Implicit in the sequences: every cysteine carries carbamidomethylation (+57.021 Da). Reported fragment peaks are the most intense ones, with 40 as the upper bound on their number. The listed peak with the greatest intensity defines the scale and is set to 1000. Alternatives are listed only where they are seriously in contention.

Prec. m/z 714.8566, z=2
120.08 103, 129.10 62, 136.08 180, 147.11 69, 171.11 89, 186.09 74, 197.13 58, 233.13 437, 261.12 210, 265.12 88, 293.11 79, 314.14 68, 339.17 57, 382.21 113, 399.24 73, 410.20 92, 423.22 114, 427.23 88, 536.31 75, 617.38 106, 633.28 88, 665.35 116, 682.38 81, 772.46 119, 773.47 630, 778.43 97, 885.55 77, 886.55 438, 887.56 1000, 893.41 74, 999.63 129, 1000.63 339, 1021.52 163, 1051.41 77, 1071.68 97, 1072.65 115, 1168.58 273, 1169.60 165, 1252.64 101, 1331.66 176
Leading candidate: PYFDQIEIFEK [99%]
PTMs: none; Mass error: +1.0 ppm; Share of listed intensity explained: 34%; Bond coverage: 8 of 10; Order not fixed by the main ion series: D4-Q5, F9-E10
Ion assignments: [(233.13, "a2"), (1168.58, "y9"), (261.12, "b2"), (136.08, "imm. Y"), (1331.66, "y10"), (1021.52, "y8"), (665.35, "y5"), (423.22, "y3"), (120.08, "imm. F"), (778.43, "y6"), (633.28, "b5-H2O"), (536.31, "y4"), (893.41, "b7"), (147.11, "y1"), (129.10, "y1-H2O")]

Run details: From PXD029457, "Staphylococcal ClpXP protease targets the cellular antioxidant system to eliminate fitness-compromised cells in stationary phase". Species of origin: Staphylococcus aureus. The proteins were cleaved with trypsin. MS instrument: Orbitrap Fusion Lumos.